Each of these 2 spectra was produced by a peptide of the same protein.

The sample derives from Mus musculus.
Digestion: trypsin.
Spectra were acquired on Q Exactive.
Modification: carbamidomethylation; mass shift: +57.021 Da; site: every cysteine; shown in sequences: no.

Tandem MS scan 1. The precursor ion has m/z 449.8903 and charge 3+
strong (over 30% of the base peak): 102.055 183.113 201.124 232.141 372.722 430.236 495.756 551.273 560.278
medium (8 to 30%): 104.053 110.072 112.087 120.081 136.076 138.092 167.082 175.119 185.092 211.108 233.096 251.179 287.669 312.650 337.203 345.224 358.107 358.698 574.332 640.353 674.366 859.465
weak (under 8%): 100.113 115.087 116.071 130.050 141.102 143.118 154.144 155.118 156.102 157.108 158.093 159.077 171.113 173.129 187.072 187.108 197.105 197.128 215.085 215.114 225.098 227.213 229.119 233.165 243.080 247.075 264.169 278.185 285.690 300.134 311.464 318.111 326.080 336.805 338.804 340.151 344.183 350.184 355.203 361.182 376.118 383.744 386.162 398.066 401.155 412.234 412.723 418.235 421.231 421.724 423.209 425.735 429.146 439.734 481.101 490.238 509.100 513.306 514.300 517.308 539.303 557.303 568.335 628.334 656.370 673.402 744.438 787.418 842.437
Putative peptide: EVEMDAVGK(+28.03)EGR [highly likely]
Peak identities: 175.119 (y1) | 232.141 (y2) | 361.182 (y3) | 517.308 (y4) | 574.332 (y5) | 287.669 (y5^2) | 673.402 (y6) | 337.203 (y6^2) | 744.438 (y7) | 372.722 (y7^2) | 859.465 (y8) | 430.236 (y8^2) | 495.756 (y9^2) | 560.278 (y10^2) | 229.119 (b2) | 157.108 (y1-H2O) | 158.093 (y1-NH3) | 215.114 (y2-NH3) | 557.303 (y5-NH3) | 656.370 (y6-NH3) | 842.437 (y8-NH3) | 421.231 (y8-H2O^2) | 421.724 (y8-NH3^2) | 551.273 (y10-H2O^2) | 211.108 (b2-H2O) | 340.151 (b3-H2O) | 102.055 (a1) | 201.124 (a2) | 143.118 (int(AV-CO)) | 159.077 (int(DA-CO)) | 171.113 (int(AV)) | 187.072 (int(DA)) | 247.075 (int(MD)) | 318.111 (int(MDA)) | 358.107 (int(EMD-H2O)) | 376.118 (int(EMD)) | 104.053 (immonium M) | 112.087 (immonium R-NH3)

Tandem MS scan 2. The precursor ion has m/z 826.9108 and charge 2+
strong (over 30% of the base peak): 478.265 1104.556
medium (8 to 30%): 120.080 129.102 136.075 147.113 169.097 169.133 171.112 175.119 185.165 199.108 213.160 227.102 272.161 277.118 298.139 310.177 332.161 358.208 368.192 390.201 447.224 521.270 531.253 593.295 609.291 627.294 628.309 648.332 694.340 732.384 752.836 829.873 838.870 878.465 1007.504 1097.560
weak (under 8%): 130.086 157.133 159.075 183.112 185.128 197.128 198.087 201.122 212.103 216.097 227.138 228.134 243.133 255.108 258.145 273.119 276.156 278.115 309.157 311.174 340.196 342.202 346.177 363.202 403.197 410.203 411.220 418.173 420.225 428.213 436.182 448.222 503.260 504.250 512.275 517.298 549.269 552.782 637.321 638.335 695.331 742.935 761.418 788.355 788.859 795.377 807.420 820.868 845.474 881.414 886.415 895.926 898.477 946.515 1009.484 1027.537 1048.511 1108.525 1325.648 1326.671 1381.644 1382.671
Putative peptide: TGLGGYPEALTDPAYK [almost certain]
Peak identities: 147.113 (y1) | 310.177 (y2) | 478.265 (y4) | 593.295 (y5) | 694.340 (y6) | 807.420 (y7) | 878.465 (y8) | 1007.504 (y9) | 504.250 (y9^2) | 1104.556 (y10) | 552.782 (y10^2) | 1381.644 (y13) | 159.075 (b2) | 272.161 (b3) | 549.269 (b6) | 129.102 (y1-H2O) | 130.086 (y1-NH3) | 363.202 (y3-H2O) | 311.174 (b4-H2O) | 368.192 (b5-H2O) | 531.253 (b6-H2O) | 628.309 (b7-H2O) | 1325.648 (b14-H2O) | 521.270 (a6) | 228.134 (int(GLG)) | 278.115 (int(GGY)) | 298.139 (int(PEA)) | 332.161 (int(PAY)) | 411.220 (int(PEAL)) | 512.275 (int(PEALT)) | 627.294 (int(PEALTD)) | 136.075 (immonium Y)

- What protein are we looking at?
  Carbamoyl-phosphate synthase [ammonia], mitochondrial (Cps1, Q8C196).

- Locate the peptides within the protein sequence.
  TGLGGYPEALTDPAYK (75-90), EVEMDAVGKEGR (1175-1186).

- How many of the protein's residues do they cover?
  28 of 1500 residues covered (2%).